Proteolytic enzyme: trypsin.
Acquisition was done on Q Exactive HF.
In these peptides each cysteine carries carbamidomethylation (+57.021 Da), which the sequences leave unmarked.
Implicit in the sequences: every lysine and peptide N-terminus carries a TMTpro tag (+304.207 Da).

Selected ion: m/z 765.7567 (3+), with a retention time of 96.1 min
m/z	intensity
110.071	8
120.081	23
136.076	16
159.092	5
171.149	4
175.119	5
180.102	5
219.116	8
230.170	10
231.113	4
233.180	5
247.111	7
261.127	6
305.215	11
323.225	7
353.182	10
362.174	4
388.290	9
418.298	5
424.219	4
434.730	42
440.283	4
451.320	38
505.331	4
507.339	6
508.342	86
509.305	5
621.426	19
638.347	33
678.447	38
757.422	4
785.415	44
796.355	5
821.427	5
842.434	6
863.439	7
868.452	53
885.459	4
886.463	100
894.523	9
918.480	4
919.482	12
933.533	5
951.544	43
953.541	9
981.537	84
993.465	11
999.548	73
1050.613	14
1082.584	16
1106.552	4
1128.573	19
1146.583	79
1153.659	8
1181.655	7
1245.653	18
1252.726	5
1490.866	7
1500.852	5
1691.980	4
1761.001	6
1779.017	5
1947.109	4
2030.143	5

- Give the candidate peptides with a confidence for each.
  GFEFTLM(+15.99)VVGESGLGK
Confidence: very strong, 99%

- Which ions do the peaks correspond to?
  451.32,y1
508.34,y2
621.43,y3
678.45,y4
894.52,y6
951.54,y7
1050.61,y8
509.31,b2
638.35,b3
785.42,b4
886.46,b5
999.55,b6
1146.58,b7
1245.65,b8
933.53,y7-H2O
868.45,b5-H2O
981.54,b6-H2O
1082.58,b7-CH4SO
1128.57,b7-H2O
1181.66,b8-CH4SO
757.42,a4
219.12,int(M(+15.99)V-CO)
247.11,int(M(+15.99)V)
261.13,int(LM(+15.99))
362.17,int(TLM(+15.99))
120.08,Imm-F
305.22,whole tag

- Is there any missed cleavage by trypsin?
  Missed sites: 0.

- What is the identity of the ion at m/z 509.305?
  Identity of m/z 509.305: b2 - the first 2 residues (GF), charge 1+.

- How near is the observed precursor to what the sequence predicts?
  The error is +0.2 ppm relative to the theoretical m/z of 765.7565.

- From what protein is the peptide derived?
  Septin-2 (Septin2, Q91Y81), residues 35 to 50; it is shared, with other genes numbering 3.